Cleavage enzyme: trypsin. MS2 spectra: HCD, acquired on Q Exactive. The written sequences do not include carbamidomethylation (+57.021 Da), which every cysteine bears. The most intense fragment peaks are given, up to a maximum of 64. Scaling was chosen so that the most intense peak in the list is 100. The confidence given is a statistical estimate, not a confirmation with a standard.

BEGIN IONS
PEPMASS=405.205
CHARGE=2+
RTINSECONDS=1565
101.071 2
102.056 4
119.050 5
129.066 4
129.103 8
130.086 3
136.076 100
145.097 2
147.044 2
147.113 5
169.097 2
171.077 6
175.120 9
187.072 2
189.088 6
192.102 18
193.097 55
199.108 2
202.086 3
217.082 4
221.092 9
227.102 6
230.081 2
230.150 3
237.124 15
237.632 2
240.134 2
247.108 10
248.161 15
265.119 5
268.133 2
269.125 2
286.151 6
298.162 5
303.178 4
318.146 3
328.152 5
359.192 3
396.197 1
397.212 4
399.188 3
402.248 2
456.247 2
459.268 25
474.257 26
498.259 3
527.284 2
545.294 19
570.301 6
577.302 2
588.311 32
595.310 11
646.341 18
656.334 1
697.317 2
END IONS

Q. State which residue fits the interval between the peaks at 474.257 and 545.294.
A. The match is alanine (A): gap 71.037, residue mass 71.037.

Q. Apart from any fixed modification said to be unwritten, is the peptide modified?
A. No, nothing to report.

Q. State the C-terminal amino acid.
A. Lysine [K].

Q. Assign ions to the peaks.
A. 147.113 -> y1 +K; 248.161 -> y2 +T; 474.257 -> y4 +PE; 237.632 -> y4^2+; 545.294 -> y5 +A; 646.341 -> y6 +T; 265.119 -> b2 +YT; 129.103 -> y1-18; 130.086 -> y1-17; 230.150 -> y2-18; 359.192 -> y3-18; 456.247 -> y4-18; 527.284 -> y5-18; 247.108 -> b2-18; 318.146 -> b3-18; 237.124 -> a2; 396.197 -> precursor-18^2+; 169.097 -> AP internal; 199.108 -> PE-28 internal; 227.102 -> PE internal; 328.152 -> PET internal; 399.188 -> TAPE internal; 102.056 -> imm E; 136.076 -> imm Y

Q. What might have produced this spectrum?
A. YTAPETK
Confidence in the match: probable